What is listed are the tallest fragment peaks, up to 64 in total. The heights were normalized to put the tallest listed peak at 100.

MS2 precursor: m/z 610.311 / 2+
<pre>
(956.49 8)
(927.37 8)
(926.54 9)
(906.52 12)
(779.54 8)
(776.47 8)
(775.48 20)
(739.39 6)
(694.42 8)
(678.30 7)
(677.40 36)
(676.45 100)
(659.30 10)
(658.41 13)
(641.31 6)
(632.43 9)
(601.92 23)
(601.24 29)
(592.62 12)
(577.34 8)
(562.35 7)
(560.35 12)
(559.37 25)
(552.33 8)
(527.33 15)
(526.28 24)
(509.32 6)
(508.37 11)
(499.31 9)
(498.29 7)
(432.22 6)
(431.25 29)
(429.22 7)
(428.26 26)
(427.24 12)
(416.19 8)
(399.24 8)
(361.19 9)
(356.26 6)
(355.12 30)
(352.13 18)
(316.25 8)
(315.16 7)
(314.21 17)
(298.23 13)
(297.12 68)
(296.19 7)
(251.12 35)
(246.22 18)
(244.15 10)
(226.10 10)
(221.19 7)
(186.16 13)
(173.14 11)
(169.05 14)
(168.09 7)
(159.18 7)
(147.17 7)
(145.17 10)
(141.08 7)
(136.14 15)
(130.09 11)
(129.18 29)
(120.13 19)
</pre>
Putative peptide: QGQMVPAFDKV
Probability: 99%
Other contenders: none
Mods: none; Formula: C54H86N14O16S; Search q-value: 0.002; Peptide ends: one end was not made by the enzyme
Peak identities:
<pre>
(956.49 8) b9-18
(927.37 8) ?
(926.54 9) ?
(906.52 12) y8
(779.54 8) ?
(776.47 8) y7 13C
(775.48 20) y7
(739.39 6) ?
(694.42 8) b7-18
(678.30 7) ?
(677.40 36) y6 13C
(676.45 100) y6
(659.30 10) ?
(658.41 13) y6-18
(641.31 6) b6
(632.43 9) ?
(601.92 23) ?
(601.24 29) p-18^2
(592.62 12) ?
(577.34 8) ?
(562.35 7) y5-17
(560.35 12) ?
(559.37 25) ?
(552.33 8) ?
(527.33 15) ?
(526.28 24) b5-18
(509.32 6) ?
(508.37 11) y4
(499.31 9) ?
(498.29 7) ?
(432.22 6) ?
(431.25 29) ?
(429.22 7) b4-17 13C
(428.26 26) b4-17
(427.24 12) b4-18
(416.19 8) ?
(399.24 8) ?
(361.19 9) y3
(356.26 6) ?
(355.12 30) ?
(352.13 18) ?
(316.25 8) ?
(315.16 7) ?
(314.21 17) b3
(298.23 13) ?
(297.12 68) b3-17
(296.19 7) b3-18
(251.12 35) ?
(246.22 18) y2
(244.15 10) ?
(226.10 10) ?
(221.19 7) ?
(186.16 13) b2
(173.14 11) ?
(169.05 14) b2-17
(168.09 7) b2-18
(159.18 7) ?
(147.17 7) ?
(145.17 10) ?
(141.08 7) ?
(136.14 15) ?
(130.09 11) ?
(129.18 29) ?
(120.13 19) imm(F)
</pre>

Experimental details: Proteins were digested with trypsin. Spectra were acquired by HCD fragmentation; the instrument was Orbitrap Fusion. Fragment masses are of low resolution, good to about 0.5 m/z.